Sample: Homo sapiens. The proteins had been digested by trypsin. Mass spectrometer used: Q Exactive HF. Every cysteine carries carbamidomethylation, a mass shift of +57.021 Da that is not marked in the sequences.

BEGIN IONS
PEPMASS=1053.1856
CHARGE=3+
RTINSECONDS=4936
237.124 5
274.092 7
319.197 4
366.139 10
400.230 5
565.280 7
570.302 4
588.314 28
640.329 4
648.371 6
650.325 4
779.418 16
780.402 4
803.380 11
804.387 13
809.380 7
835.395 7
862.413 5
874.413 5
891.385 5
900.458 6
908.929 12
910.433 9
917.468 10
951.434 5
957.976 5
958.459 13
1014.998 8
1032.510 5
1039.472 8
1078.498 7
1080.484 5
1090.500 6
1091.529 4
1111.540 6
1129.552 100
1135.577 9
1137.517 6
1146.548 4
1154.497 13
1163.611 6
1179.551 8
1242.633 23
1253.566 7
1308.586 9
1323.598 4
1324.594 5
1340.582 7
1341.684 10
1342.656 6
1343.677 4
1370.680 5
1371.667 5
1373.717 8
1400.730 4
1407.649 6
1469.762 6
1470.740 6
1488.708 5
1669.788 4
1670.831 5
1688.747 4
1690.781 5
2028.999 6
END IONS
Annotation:
| m/z | ion |
|---|---|
| 588.31 | y5 |
| 804.39 | y7 +SE |
| 917.47 | y8 +I |
| 1032.51 | y9 +D |
| 1129.55 | y10 +P |
| 565.28 | y10 2+ |
| 1242.63 | y11 +I |
| 648.37 | b5 |
| 779.42 | b6 +M |
| 1163.61 | b10 |
| 1669.79 | b14 |
| 835.40 | b14 2+ |
| 908.93 | b15 2+ +F |
| 958.46 | b16 2+ +V |
| 2029.00 | b17 +I |
| 1015.00 | b17 2+ |
| 570.30 | y5-H2O |
| 1111.54 | y10-H2O |
Top candidate: KKEVYMPSSIFQ[+0.9840]DDFVIPDISEPGTWK
ID confidence: very likely, 85%
Runners-up: another sequence or form - long shot, 15%
Monoisotopic mass: 3156.5366 Da; Precursor error: -0.5 ppm; Share of listed intensity explained: 50%; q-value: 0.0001